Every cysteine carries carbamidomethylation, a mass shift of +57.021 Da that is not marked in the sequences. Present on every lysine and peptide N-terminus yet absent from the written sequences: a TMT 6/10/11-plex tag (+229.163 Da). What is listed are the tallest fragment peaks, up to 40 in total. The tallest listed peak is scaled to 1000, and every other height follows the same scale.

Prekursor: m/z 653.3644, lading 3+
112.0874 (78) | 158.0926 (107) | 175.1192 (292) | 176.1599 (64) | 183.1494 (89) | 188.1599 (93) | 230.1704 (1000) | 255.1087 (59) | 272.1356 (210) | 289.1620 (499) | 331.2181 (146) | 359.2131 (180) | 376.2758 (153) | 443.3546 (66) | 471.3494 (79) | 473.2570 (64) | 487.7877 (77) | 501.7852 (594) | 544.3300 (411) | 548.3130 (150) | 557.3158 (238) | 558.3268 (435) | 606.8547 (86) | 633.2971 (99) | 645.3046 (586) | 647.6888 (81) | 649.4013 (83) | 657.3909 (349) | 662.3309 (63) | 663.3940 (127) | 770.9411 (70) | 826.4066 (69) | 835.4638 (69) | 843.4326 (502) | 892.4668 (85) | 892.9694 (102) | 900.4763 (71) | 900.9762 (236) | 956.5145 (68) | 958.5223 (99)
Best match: ENGDKIPITNENR (high)
Calculated monoisotopic mass: 1957.0634 Da | Explained intensity: 74% | Bond coverage: 10 of 12 | Organism: Mus musculus
Explained peaks: y1 175.1192, y2 289.1620, y5 633.2971, y7 843.4326, y8 956.5145, y9(2+) 657.3909, b1 359.2131, b2 473.2570, b4 645.3046, b5(2+) 501.7852, b6(2+) 558.3268, b7(2+) 606.8547, b8(2+) 663.3940, b10(2+) 770.9411, b11(2+) 835.4638, y1-NH3 158.0926, y2-NH3 272.1356, y7-NH3 826.4066, a1 331.2181, precursor-NH3(3+) 647.6888, int KI-CO 443.3546, int KI 471.3494, Imm-R-NH3 112.0874, whole tag 230.1704

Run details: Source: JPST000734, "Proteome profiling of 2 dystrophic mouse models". Taxon: Mus musculus. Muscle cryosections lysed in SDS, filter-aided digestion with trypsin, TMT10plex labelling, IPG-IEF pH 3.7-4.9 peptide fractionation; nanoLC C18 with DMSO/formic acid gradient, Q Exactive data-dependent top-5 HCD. Protein digestion was performed with trypsin. Acquisition: HCD on Q Exactive.